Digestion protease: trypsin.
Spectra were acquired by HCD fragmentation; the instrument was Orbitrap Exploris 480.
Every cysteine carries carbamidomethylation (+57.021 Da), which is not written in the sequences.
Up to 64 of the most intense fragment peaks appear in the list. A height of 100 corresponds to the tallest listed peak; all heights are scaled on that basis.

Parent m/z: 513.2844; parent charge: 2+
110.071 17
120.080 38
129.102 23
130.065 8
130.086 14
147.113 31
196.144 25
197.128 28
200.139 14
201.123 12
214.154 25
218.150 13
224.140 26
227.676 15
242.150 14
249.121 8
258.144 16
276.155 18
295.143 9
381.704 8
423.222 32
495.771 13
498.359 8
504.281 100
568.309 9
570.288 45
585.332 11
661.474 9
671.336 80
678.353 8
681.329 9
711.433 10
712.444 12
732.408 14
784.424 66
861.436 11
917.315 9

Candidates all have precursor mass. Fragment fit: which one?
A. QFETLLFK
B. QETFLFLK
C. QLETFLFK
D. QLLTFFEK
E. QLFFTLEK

It is D, QLLTFFEK.

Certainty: 99%
Labelled peaks: 504.281 parent-H2O++, 671.336 y5+, 784.424 y6+, 570.288 y4+, 120.080 imm(F), 423.222 y3+, 147.113 y1+, 224.140 b2-H2O+, 214.154 a2+, 129.102 y1-H2O+, 276.155 y2+, 258.144 y2-H2O+, 130.086 y1-NH3+, 242.150 b2+, 732.408 b6-H2O+, 585.332 b5-H2O+, 295.143 FF internal, 249.121 TF internal